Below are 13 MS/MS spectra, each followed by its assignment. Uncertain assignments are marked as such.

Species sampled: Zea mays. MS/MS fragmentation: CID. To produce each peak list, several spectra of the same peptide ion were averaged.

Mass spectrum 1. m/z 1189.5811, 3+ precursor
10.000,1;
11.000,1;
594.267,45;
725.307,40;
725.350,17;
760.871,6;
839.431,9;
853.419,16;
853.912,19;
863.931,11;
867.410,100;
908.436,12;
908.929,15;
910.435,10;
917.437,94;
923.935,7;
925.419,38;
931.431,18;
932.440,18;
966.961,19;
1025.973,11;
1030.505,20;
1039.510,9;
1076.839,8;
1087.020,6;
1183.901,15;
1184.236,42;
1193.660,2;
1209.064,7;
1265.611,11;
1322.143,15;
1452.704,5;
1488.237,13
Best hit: EIVQDVTLHDLDAANAQPQGGQDILSLMGQMMK, probable
Order not shown by the fragments: E1-D10, L11-A13, P18-G21, Q22-L25, S26-L27, G29-K33
Matched peaks:
10.000,1 <unassigned>;
11.000,1 <unassigned>;
594.267,45 <y5>;
725.307,40 <y6>;
725.350,17 <b13++>;
760.871,6 <b14++>;
839.431,9 <unassigned>;
853.419,16 <b16++>;
853.912,19 <b16++ iso1>;
863.931,11 <unassigned>;
867.410,100 <y16++>;
908.436,12 <b17-H2O++>;
908.929,15 <b17-NH3++>;
910.435,10 <unassigned>;
917.437,94 <b17++>;
923.935,7 <unassigned>;
925.419,38 <y8>;
931.431,18 <y17++>;
932.440,18 <unassigned>;
966.961,19 <y18++>;
1025.973,11 <unassigned>;
1030.505,20 <unassigned>;
1039.510,9 <unassigned>;
1076.839,8 <unassigned>;
1087.020,6 <b21++>;
1183.901,15 <prec-NH3+++>;
1184.236,42 <prec-NH3+++ iso1>;
1193.660,2 <unassigned>;
1209.064,7 <y23++>;
1265.611,11 <unassigned>;
1322.143,15 <unassigned>;
1452.704,5 <unassigned>;
1488.237,13 <unassigned>

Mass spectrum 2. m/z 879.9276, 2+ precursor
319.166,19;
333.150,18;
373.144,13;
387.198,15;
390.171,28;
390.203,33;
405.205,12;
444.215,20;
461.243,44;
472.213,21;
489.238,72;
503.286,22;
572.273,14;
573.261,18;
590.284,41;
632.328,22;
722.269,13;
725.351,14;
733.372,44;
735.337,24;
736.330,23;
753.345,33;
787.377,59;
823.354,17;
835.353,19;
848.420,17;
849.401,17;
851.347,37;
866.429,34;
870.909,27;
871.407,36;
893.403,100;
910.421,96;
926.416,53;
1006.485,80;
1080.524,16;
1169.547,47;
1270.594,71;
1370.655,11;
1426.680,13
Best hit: GQFGVTYLC[Carbamidomethyl]TEIASGR, confident
Order not shown by the fragments: G1-Q2, S14-R16
Matched peaks:
319.166,19 <y3>;
333.150,18 <b3>;
373.144,13 <b4-NH3>;
387.198,15 <unassigned>;
390.171,28 <b4>;
390.203,33 <y4>;
405.205,12 <int. FGVT>;
444.215,20 <unassigned>;
461.243,44 <a5>;
472.213,21 <b5-NH3>;
489.238,72 <b5>;
503.286,22 <y5>;
572.273,14 <b6-H2O>;
573.261,18 <b6-NH3>;
590.284,41 <b6>;
632.328,22 <y6>;
722.269,13 <unassigned>;
725.351,14 <a7>;
733.372,44 <y7>;
735.337,24 <b7-H2O>;
736.330,23 <b7-H2O iso1>;
753.345,33 <b7>;
787.377,59 <y14++>;
823.354,17 <unassigned>;
835.353,19 <unassigned>;
848.420,17 <b8-H2O>;
849.401,17 <b8-NH3>;
851.347,37 <unassigned>;
866.429,34 <b8>;
870.909,27 <prec-H2O++>;
871.407,36 <prec-NH3++>;
893.403,100 <y8>;
910.421,96 <unassigned>;
926.416,53 <unassigned>;
1006.485,80 <y9>;
1080.524,16 <unassigned>;
1169.547,47 <y10>;
1270.594,71 <y11>;
1370.655,11 <unassigned>;
1426.680,13 <y13>

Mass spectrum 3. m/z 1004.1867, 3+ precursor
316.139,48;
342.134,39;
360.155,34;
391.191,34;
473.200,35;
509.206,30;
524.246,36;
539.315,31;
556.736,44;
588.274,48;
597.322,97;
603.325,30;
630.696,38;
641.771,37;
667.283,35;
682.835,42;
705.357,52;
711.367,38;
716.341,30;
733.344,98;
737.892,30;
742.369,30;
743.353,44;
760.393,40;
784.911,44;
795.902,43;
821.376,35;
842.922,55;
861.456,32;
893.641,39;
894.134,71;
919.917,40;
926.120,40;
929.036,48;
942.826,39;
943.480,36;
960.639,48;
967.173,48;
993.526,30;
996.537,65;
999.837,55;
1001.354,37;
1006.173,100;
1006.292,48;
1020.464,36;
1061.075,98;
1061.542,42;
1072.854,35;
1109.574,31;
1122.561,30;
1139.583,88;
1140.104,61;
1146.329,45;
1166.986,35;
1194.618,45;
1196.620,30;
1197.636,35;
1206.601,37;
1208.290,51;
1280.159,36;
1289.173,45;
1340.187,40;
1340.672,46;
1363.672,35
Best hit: GGAFTGEISAEMLVNLQVPWVILGHSER, possible
Matched peaks:
316.139,48 <unassigned>;
342.134,39 <unassigned>;
360.155,34 <unassigned>;
391.191,34 <y3>;
473.200,35 <b6-H2O>;
509.206,30 <unassigned>;
524.246,36 <unassigned>;
539.315,31 <unassigned>;
556.736,44 <unassigned>;
588.274,48 <unassigned>;
597.322,97 <y10++>;
603.325,30 <unassigned>;
630.696,38 <unassigned>;
641.771,37 <unassigned>;
667.283,35 <unassigned>;
682.835,42 <unassigned>;
705.357,52 <a8>;
711.367,38 <unassigned>;
716.341,30 <unassigned>;
733.344,98 <b8>;
737.892,30 <unassigned>;
742.369,30 <unassigned>;
743.353,44 <unassigned>;
760.393,40 <unassigned>;
784.911,44 <unassigned>;
795.902,43 <unassigned>;
821.376,35 <unassigned>;
842.922,55 <unassigned>;
861.456,32 <unassigned>;
893.641,39 <unassigned>;
894.134,71 <unassigned>;
919.917,40 <unassigned>;
926.120,40 <unassigned>;
929.036,48 <unassigned>;
942.826,39 <unassigned>;
943.480,36 <unassigned>;
960.639,48 <unassigned>;
967.173,48 <unassigned>;
993.526,30 <unassigned>;
996.537,65 <unassigned>;
999.837,55 <unassigned>;
1001.354,37 <unassigned>;
1006.173,100 <unassigned>;
1006.292,48 <unassigned>;
1020.464,36 <b11>;
1061.075,98 <unassigned>;
1061.542,42 <unassigned>;
1072.854,35 <unassigned>;
1109.574,31 <unassigned>;
1122.561,30 <unassigned>;
1139.583,88 <y20++>;
1140.104,61 <y20++ iso1>;
1146.329,45 <unassigned>;
1166.986,35 <unassigned>;
1194.618,45 <unassigned>;
1196.620,30 <unassigned>;
1197.636,35 <unassigned>;
1206.601,37 <unassigned>;
1208.290,51 <unassigned>;
1280.159,36 <y23-H2O++>;
1289.173,45 <y23++>;
1340.187,40 <unassigned>;
1340.672,46 <unassigned>;
1363.672,35 <b14>

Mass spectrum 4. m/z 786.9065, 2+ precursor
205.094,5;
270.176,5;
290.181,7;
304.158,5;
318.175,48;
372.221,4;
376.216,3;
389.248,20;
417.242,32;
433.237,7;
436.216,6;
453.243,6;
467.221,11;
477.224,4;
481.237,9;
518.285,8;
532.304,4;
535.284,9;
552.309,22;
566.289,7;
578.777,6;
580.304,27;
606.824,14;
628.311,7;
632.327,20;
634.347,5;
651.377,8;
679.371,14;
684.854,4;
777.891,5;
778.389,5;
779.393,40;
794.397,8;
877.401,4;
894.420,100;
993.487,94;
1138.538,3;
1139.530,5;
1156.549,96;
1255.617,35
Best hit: FGIVYVDFNTLER, confident
Order not shown by the fragments: F1-G2, E12-R13
Matched peaks:
205.094,5 <b2>;
270.176,5 <int. GIV>;
290.181,7 <a3>;
304.158,5 <y2>;
318.175,48 <b3>;
372.221,4 <unassigned>;
376.216,3 <int. IVY>;
389.248,20 <a4>;
417.242,32 <b4>;
433.237,7 <int. GIVY>;
436.216,6 <unassigned>;
453.243,6 <unassigned>;
467.221,11 <unassigned>;
477.224,4 <int. VYVD>;
481.237,9 <unassigned>;
518.285,8 <y4>;
532.304,4 <unassigned>;
535.284,9 <unassigned>;
552.309,22 <a5>;
566.289,7 <unassigned>;
578.777,6 <y9++>;
580.304,27 <b5>;
606.824,14 <unassigned>;
628.311,7 <y10++>;
632.327,20 <y5>;
634.347,5 <unassigned>;
651.377,8 <a6>;
679.371,14 <b6>;
684.854,4 <y11++>;
777.891,5 <prec-H2O++>;
778.389,5 <prec-NH3++>;
779.393,40 <y6>;
794.397,8 <b7>;
877.401,4 <y7-NH3>;
894.420,100 <y7>;
993.487,94 <y8>;
1138.538,3 <b10-H2O>;
1139.530,5 <b10-NH3>;
1156.549,96 <b10>;
1255.617,35 <y10>

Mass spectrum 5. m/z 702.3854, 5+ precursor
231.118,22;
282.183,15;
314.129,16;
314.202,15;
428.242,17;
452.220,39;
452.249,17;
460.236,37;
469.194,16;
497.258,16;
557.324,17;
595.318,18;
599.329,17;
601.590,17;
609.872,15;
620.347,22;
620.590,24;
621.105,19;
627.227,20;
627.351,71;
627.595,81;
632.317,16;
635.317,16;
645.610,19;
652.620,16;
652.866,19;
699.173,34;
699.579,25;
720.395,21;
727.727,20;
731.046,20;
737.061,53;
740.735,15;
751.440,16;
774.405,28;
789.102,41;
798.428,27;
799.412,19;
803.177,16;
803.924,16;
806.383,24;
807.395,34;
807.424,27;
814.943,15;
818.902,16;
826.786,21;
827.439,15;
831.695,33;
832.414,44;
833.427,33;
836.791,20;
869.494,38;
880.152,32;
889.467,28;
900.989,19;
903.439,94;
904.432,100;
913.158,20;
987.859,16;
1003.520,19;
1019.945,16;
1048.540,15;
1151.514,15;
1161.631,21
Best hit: GKIETELTKIC[Carbamidomethyl]DGILKLLETHLVPSSTAPESK, probable
Order not shown by the fragments: G1-E4, T5-L7, T8-K9, C11-L17, L18-V23, T27-A28, P29-K32
Matched peaks:
231.118,22 <unassigned>;
282.183,15 <b3-NH3>;
314.129,16 <int. PES>;
314.202,15 <unassigned>;
428.242,17 <b4>;
452.220,39 <y9++>;
452.249,17 <unassigned>;
460.236,37 <y4>;
469.194,16 <unassigned>;
497.258,16 <unassigned>;
557.324,17 <b10++>;
595.318,18 <unassigned>;
599.329,17 <unassigned>;
601.590,17 <unassigned>;
609.872,15 <unassigned>;
620.347,22 <unassigned>;
620.590,24 <unassigned>;
621.105,19 <unassigned>;
627.227,20 <unassigned>;
627.351,71 <unassigned>;
627.595,81 <unassigned>;
632.317,16 <y6>;
635.317,16 <unassigned>;
645.610,19 <unassigned>;
652.620,16 <unassigned>;
652.866,19 <unassigned>;
699.173,34 <unassigned>;
699.579,25 <unassigned>;
720.395,21 <unassigned>;
727.727,20 <unassigned>;
731.046,20 <unassigned>;
737.061,53 <unassigned>;
740.735,15 <unassigned>;
751.440,16 <unassigned>;
774.405,28 <unassigned>;
789.102,41 <unassigned>;
798.428,27 <y15++>;
799.412,19 <unassigned>;
803.177,16 <unassigned>;
803.924,16 <unassigned>;
806.383,24 <y8>;
807.395,34 <unassigned>;
807.424,27 <unassigned>;
814.943,15 <unassigned>;
818.902,16 <unassigned>;
826.786,21 <unassigned>;
827.439,15 <b15-H2O++>;
831.695,33 <unassigned>;
832.414,44 <unassigned>;
833.427,33 <unassigned>;
836.791,20 <y23+++>;
869.494,38 <unassigned>;
880.152,32 <unassigned>;
889.467,28 <unassigned>;
900.989,19 <unassigned>;
903.439,94 <y9>;
904.432,100 <y9 iso1>;
913.158,20 <y25+++>;
987.859,16 <unassigned>;
1003.520,19 <unassigned>;
1019.945,16 <unassigned>;
1048.540,15 <unassigned>;
1151.514,15 <unassigned>;
1161.631,21 <unassigned>

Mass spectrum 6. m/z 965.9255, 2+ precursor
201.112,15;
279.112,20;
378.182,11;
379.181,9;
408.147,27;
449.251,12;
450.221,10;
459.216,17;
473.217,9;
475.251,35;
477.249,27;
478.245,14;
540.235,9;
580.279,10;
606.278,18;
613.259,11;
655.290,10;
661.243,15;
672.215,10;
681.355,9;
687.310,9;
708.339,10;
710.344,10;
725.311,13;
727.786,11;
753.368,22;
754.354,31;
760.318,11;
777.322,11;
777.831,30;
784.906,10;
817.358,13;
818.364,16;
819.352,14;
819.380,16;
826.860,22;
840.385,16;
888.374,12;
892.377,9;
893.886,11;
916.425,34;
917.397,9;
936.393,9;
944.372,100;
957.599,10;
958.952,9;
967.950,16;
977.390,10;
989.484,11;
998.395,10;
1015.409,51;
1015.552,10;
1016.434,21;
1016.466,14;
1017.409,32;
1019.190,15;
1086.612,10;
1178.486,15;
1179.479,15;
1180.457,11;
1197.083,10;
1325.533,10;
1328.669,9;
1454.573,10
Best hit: FMVVEFYAPWC[Carbamidomethyl]GHC[Carbamidomethyl]K, confident
Order not shown by the fragments: P9-W10, C11-K15
Matched peaks:
201.112,15 <unassigned>;
279.112,20 <b2>;
378.182,11 <b3>;
379.181,9 <unassigned>;
408.147,27 <unassigned>;
449.251,12 <a4>;
450.221,10 <unassigned>;
459.216,17 <int. MVVE>;
473.217,9 <unassigned>;
475.251,35 <int. VVEF>;
477.249,27 <b4>;
478.245,14 <b4 iso1>;
540.235,9 <unassigned>;
580.279,10 <unassigned>;
606.278,18 <b5>;
613.259,11 <unassigned>;
655.290,10 <unassigned>;
661.243,15 <y5>;
672.215,10 <unassigned>;
681.355,9 <unassigned>;
687.310,9 <unassigned>;
708.339,10 <unassigned>;
710.344,10 <unassigned>;
725.311,13 <unassigned>;
727.786,11 <y11++>;
753.368,22 <b6>;
754.354,31 <unassigned>;
760.318,11 <unassigned>;
777.322,11 <y12++>;
777.831,30 <unassigned>;
784.906,10 <unassigned>;
817.358,13 <unassigned>;
818.364,16 <y13-NH3++>;
819.352,14 <unassigned>;
819.380,16 <unassigned>;
826.860,22 <y13++>;
840.385,16 <unassigned>;
888.374,12 <unassigned>;
892.377,9 <y14++>;
893.886,11 <unassigned>;
916.425,34 <b7>;
917.397,9 <unassigned>;
936.393,9 <unassigned>;
944.372,100 <y7>;
957.599,10 <unassigned>;
958.952,9 <unassigned>;
967.950,16 <unassigned>;
977.390,10 <unassigned>;
989.484,11 <unassigned>;
998.395,10 <y8-NH3>;
1015.409,51 <y8>;
1015.552,10 <unassigned>;
1016.434,21 <unassigned>;
1016.466,14 <unassigned>;
1017.409,32 <unassigned>;
1019.190,15 <unassigned>;
1086.612,10 <unassigned>;
1178.486,15 <y9>;
1179.479,15 <y9 iso1>;
1180.457,11 <unassigned>;
1197.083,10 <unassigned>;
1325.533,10 <y10>;
1328.669,9 <unassigned>;
1454.573,10 <y11>

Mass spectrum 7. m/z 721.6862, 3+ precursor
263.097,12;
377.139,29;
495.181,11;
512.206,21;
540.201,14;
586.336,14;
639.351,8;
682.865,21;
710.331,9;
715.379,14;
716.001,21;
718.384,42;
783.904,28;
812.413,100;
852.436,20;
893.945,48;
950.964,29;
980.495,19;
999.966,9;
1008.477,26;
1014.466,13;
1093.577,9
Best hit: FN[Deamidated]NYGMASALIQHEWRPK, probable
Order not shown by the fragments: A9-L10, W15-K18
Matched peaks:
263.097,12 <b2>;
377.139,29 <b3>;
495.181,11 <unassigned>;
512.206,21 <a4>;
540.201,14 <b4>;
586.336,14 <y4>;
639.351,8 <y10++>;
682.865,21 <y11++>;
710.331,9 <unassigned>;
715.379,14 <y5>;
716.001,21 <prec-NH3+++>;
718.384,42 <y12++>;
783.904,28 <y13++>;
812.413,100 <y14++>;
852.436,20 <y6>;
893.945,48 <y15++>;
950.964,29 <y16++>;
980.495,19 <y7>;
999.966,9 <unassigned>;
1008.477,26 <y17++>;
1014.466,13 <unassigned>;
1093.577,9 <y8>

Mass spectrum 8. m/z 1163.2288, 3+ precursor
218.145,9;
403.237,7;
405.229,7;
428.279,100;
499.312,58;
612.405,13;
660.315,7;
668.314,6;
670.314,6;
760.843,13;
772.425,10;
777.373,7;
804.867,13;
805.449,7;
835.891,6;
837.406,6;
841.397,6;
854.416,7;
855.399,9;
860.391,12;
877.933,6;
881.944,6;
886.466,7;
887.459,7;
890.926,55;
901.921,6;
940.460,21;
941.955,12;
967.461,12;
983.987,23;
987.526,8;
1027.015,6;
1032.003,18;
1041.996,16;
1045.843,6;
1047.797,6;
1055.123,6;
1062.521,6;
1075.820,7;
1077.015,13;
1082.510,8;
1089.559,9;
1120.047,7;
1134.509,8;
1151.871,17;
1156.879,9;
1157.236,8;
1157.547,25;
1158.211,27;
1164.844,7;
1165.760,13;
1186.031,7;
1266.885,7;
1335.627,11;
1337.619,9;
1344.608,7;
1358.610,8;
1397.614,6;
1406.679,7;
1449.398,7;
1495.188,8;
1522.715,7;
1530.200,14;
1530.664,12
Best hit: FVVGVNEDKYTSDVNIVSN[Deamidated]ASC[Carbamidomethyl]TTNC[Carbamidomethyl]LAPLAK, probable
Order not shown by the fragments: F1-G4, V5-D8, K9-S12, D13-V14, N15-I16, S21-T23, P29-L30, A31-K32
Matched peaks:
218.145,9 <y2>;
403.237,7 <b4>;
405.229,7 <unassigned>;
428.279,100 <y4>;
499.312,58 <y5>;
612.405,13 <y6>;
660.315,7 <unassigned>;
668.314,6 <y12++>;
670.314,6 <b12++>;
760.843,13 <unassigned>;
772.425,10 <y7>;
777.373,7 <b14++>;
804.867,13 <y15++>;
805.449,7 <unassigned>;
835.891,6 <unassigned>;
837.406,6 <unassigned>;
841.397,6 <unassigned>;
854.416,7 <y16++>;
855.399,9 <unassigned>;
860.391,12 <b8>;
877.933,6 <unassigned>;
881.944,6 <b16-H2O++>;
886.466,7 <y8>;
887.459,7 <y8 iso1>;
890.926,55 <b16++>;
901.921,6 <y17-H2O++>;
940.460,21 <b17++>;
941.955,12 <unassigned>;
967.461,12 <unassigned>;
983.987,23 <b18++>;
987.526,8 <y9>;
1027.015,6 <unassigned>;
1032.003,18 <unassigned>;
1041.996,16 <unassigned>;
1045.843,6 <unassigned>;
1047.797,6 <unassigned>;
1055.123,6 <unassigned>;
1062.521,6 <unassigned>;
1075.820,7 <unassigned>;
1077.015,13 <b20++>;
1082.510,8 <unassigned>;
1089.559,9 <unassigned>;
1120.047,7 <unassigned>;
1134.509,8 <b10-NH3>;
1151.871,17 <unassigned>;
1156.879,9 <unassigned>;
1157.236,8 <prec-H2O+++>;
1157.547,25 <prec-NH3+++>;
1158.211,27 <unassigned>;
1164.844,7 <unassigned>;
1165.760,13 <unassigned>;
1186.031,7 <unassigned>;
1266.885,7 <unassigned>;
1335.627,11 <y12>;
1337.619,9 <unassigned>;
1344.608,7 <unassigned>;
1358.610,8 <b25++>;
1397.614,6 <unassigned>;
1406.679,7 <y13>;
1449.398,7 <unassigned>;
1495.188,8 <b27++>;
1522.715,7 <unassigned>;
1530.200,14 <unassigned>;
1530.664,12 <b28++>

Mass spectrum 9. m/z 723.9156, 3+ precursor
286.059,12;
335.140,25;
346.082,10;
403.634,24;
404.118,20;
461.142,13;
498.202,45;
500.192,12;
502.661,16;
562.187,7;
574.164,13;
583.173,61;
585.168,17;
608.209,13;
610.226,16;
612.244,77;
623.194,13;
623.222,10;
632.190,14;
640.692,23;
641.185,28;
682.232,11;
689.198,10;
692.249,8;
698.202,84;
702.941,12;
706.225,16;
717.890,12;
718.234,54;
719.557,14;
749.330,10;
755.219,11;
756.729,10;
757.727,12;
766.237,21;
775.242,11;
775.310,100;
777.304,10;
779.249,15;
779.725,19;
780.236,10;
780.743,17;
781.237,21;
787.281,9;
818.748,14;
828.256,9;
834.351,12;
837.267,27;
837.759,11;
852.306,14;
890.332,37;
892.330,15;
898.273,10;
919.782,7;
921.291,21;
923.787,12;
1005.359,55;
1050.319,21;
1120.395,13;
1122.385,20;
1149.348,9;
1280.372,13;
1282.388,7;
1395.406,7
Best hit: GEHHDDDDEDDDYNYC[Carbamidomethyl]R, confident
Order not shown by the fragments: G1-H3, H4-D7, C16-R17
Matched peaks:
286.059,12 <unassigned>;
335.140,25 <y2>;
346.082,10 <int. DDD>;
403.634,24 <b7++>;
404.118,20 <unassigned>;
461.142,13 <b8++>;
498.202,45 <y3>;
500.192,12 <unassigned>;
502.661,16 <unassigned>;
562.187,7 <unassigned>;
574.164,13 <b10-H2O++>;
583.173,61 <b10++>;
585.168,17 <unassigned>;
608.209,13 <unassigned>;
610.226,16 <unassigned>;
612.244,77 <y4>;
623.194,13 <unassigned>;
623.222,10 <unassigned>;
632.190,14 <unassigned>;
640.692,23 <b11++>;
641.185,28 <b11++ iso1>;
682.232,11 <unassigned>;
689.198,10 <b12-H2O++>;
692.249,8 <unassigned>;
698.202,84 <b12++>;
702.941,12 <unassigned>;
706.225,16 <unassigned>;
717.890,12 <prec-H2O+++>;
718.234,54 <prec-NH3+++>;
719.557,14 <unassigned>;
749.330,10 <unassigned>;
755.219,11 <unassigned>;
756.729,10 <unassigned>;
757.727,12 <unassigned>;
766.237,21 <unassigned>;
775.242,11 <unassigned>;
775.310,100 <y5>;
777.304,10 <unassigned>;
779.249,15 <unassigned>;
779.725,19 <b13++>;
780.236,10 <b13++ iso1>;
780.743,17 <b13++ iso2>;
781.237,21 <b13++ iso3>;
787.281,9 <unassigned>;
818.748,14 <unassigned>;
828.256,9 <b14-NH3++>;
834.351,12 <unassigned>;
837.267,27 <unassigned>;
837.759,11 <unassigned>;
852.306,14 <unassigned>;
890.332,37 <y6>;
892.330,15 <unassigned>;
898.273,10 <unassigned>;
919.782,7 <unassigned>;
921.291,21 <b8>;
923.787,12 <y14++>;
1005.359,55 <y7>;
1050.319,21 <b9>;
1120.395,13 <y8>;
1122.385,20 <unassigned>;
1149.348,9 <unassigned>;
1280.372,13 <b11>;
1282.388,7 <unassigned>;
1395.406,7 <b12>

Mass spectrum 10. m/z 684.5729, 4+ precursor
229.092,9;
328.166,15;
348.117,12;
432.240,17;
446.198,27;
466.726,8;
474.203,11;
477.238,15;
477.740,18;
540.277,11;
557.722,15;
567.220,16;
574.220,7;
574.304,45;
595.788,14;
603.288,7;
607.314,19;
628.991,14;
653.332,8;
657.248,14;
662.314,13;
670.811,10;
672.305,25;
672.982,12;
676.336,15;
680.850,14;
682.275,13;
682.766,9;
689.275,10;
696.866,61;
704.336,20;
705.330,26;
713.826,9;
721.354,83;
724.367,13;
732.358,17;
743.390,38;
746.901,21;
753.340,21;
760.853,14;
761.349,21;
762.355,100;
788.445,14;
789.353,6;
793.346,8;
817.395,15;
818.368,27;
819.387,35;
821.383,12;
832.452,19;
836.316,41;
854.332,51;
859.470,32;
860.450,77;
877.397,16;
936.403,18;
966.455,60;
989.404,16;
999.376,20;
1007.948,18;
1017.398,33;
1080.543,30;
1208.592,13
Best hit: FKPAYN[Deamidated]PYTEPSMEIFSYHDGLK, probable
Order not shown by the fragments: F1-Y5, N6-P7, T9-E10, S12-M13, F16-S17, Y18-H19, D20-K23
Matched peaks:
229.092,9 <unassigned>;
328.166,15 <unassigned>;
348.117,12 <int. SME>;
432.240,17 <y4>;
446.198,27 <unassigned>;
466.726,8 <unassigned>;
474.203,11 <unassigned>;
477.238,15 <unassigned>;
477.740,18 <unassigned>;
540.277,11 <y9++>;
557.722,15 <unassigned>;
567.220,16 <unassigned>;
574.220,7 <unassigned>;
574.304,45 <unassigned>;
595.788,14 <y10-H2O++>;
603.288,7 <unassigned>;
607.314,19 <b5>;
628.991,14 <unassigned>;
653.332,8 <unassigned>;
657.248,14 <unassigned>;
662.314,13 <unassigned>;
670.811,10 <unassigned>;
672.305,25 <unassigned>;
672.982,12 <unassigned>;
676.336,15 <unassigned>;
680.850,14 <unassigned>;
682.275,13 <unassigned>;
682.766,9 <unassigned>;
689.275,10 <unassigned>;
696.866,61 <unassigned>;
704.336,20 <b6-H2O>;
705.330,26 <unassigned>;
713.826,9 <y12++>;
721.354,83 <unassigned>;
724.367,13 <unassigned>;
732.358,17 <y6>;
743.390,38 <unassigned>;
746.901,21 <unassigned>;
753.340,21 <y13-H2O++>;
760.853,14 <unassigned>;
761.349,21 <unassigned>;
762.355,100 <y13++>;
788.445,14 <unassigned>;
789.353,6 <unassigned>;
793.346,8 <unassigned>;
817.395,15 <unassigned>;
818.368,27 <y14-NH3++>;
819.387,35 <b7>;
821.383,12 <unassigned>;
832.452,19 <unassigned>;
836.316,41 <unassigned>;
854.332,51 <unassigned>;
859.470,32 <unassigned>;
860.450,77 <unassigned>;
877.397,16 <y15++>;
936.403,18 <unassigned>;
966.455,60 <y8>;
989.404,16 <unassigned>;
999.376,20 <unassigned>;
1007.948,18 <unassigned>;
1017.398,33 <unassigned>;
1080.543,30 <unassigned>;
1208.592,13 <y10>

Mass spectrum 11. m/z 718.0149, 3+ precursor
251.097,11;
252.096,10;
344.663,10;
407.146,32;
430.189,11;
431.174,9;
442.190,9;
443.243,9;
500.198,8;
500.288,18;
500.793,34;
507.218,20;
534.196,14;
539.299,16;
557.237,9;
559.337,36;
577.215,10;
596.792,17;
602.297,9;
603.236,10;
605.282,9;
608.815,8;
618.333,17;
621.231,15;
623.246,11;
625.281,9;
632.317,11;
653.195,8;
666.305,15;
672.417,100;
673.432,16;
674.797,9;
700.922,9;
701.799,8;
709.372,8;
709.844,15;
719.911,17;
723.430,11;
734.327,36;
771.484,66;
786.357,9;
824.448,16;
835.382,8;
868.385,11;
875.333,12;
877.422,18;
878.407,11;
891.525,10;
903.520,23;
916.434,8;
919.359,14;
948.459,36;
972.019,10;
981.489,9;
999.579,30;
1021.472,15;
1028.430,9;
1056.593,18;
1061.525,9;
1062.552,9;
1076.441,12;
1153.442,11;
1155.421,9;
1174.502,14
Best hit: DYQVDLSDC[Carbamidomethyl]GPMVLDALLK, confident
Order not shown by the fragments: D1-Q3, V4-D5, S7-D8, P11-M12, D15-K19
Matched peaks:
251.097,11 <a2>;
252.096,10 <unassigned>;
344.663,10 <unassigned>;
407.146,32 <b3>;
430.189,11 <unassigned>;
431.174,9 <int. DLSD>;
442.190,9 <unassigned>;
443.243,9 <y8-NH3++>;
500.198,8 <unassigned>;
500.288,18 <y9++>;
500.793,34 <unassigned>;
507.218,20 <unassigned>;
534.196,14 <unassigned>;
539.299,16 <unassigned>;
557.237,9 <unassigned>;
559.337,36 <y5>;
577.215,10 <unassigned>;
596.792,17 <unassigned>;
602.297,9 <unassigned>;
603.236,10 <b5-H2O>;
605.282,9 <unassigned>;
608.815,8 <y11++>;
618.333,17 <unassigned>;
621.231,15 <b5>;
623.246,11 <unassigned>;
625.281,9 <unassigned>;
632.317,11 <unassigned>;
653.195,8 <unassigned>;
666.305,15 <unassigned>;
672.417,100 <y6>;
673.432,16 <unassigned>;
674.797,9 <unassigned>;
700.922,9 <unassigned>;
701.799,8 <unassigned>;
709.372,8 <unassigned>;
709.844,15 <y13++>;
719.911,17 <unassigned>;
723.430,11 <unassigned>;
734.327,36 <b6>;
771.484,66 <y7>;
786.357,9 <unassigned>;
824.448,16 <unassigned>;
835.382,8 <unassigned>;
868.385,11 <unassigned>;
875.333,12 <unassigned>;
877.422,18 <unassigned>;
878.407,11 <unassigned>;
891.525,10 <unassigned>;
903.520,23 <unassigned>;
916.434,8 <unassigned>;
919.359,14 <b8-NH3>;
948.459,36 <unassigned>;
972.019,10 <unassigned>;
981.489,9 <unassigned>;
999.579,30 <y9>;
1021.472,15 <unassigned>;
1028.430,9 <unassigned>;
1056.593,18 <y10>;
1061.525,9 <unassigned>;
1062.552,9 <unassigned>;
1076.441,12 <unassigned>;
1153.442,11 <b10>;
1155.421,9 <unassigned>;
1174.502,14 <unassigned>

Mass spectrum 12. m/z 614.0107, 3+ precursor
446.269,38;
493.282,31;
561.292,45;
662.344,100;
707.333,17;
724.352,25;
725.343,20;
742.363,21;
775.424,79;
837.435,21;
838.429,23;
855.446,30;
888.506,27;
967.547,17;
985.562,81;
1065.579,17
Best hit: GLLNDQTLPLLTDSALR, probable
Order not shown by the fragments: G1-T7, S14-R17
Matched peaks:
446.269,38 <y4>;
493.282,31 <y9++>;
561.292,45 <y5>;
662.344,100 <y6>;
707.333,17 <unassigned>;
724.352,25 <b7-H2O>;
725.343,20 <b7-NH3>;
742.363,21 <b7>;
775.424,79 <y7>;
837.435,21 <b8-H2O>;
838.429,23 <b8-NH3>;
855.446,30 <b8>;
888.506,27 <y8>;
967.547,17 <y9-H2O>;
985.562,81 <y9>;
1065.579,17 <b10>

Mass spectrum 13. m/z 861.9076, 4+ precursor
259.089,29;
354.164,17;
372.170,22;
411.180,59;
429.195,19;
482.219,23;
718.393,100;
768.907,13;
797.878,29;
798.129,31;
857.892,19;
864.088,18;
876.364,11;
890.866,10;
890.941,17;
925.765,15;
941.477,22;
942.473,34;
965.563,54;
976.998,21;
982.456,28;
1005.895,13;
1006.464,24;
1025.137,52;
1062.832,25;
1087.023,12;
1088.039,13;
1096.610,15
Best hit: EEIGAGDQGHMFGYATDETPELMPLSHVLATK, probable
Order not shown by the fragments: G6-F12, G13-Y14, D17-E18, P20-L22, P24-K32
Matched peaks:
259.089,29 <b2>;
354.164,17 <b3-H2O>;
372.170,22 <b3>;
411.180,59 <b4-H2O>;
429.195,19 <b4>;
482.219,23 <b5-H2O>;
718.393,100 <y13++>;
768.907,13 <y14++>;
797.878,29 <unassigned>;
798.129,31 <unassigned>;
857.892,19 <unassigned>;
864.088,18 <unassigned>;
876.364,11 <unassigned>;
890.866,10 <unassigned>;
890.941,17 <y16++>;
925.765,15 <unassigned>;
941.477,22 <y17++>;
942.473,34 <unassigned>;
965.563,54 <y9>;
976.998,21 <y18++>;
982.456,28 <y27+++>;
1005.895,13 <unassigned>;
1006.464,24 <unassigned>;
1025.137,52 <y29+++>;
1062.832,25 <y30+++>;
1087.023,12 <y20++>;
1088.039,13 <unassigned>;
1096.610,15 <y10>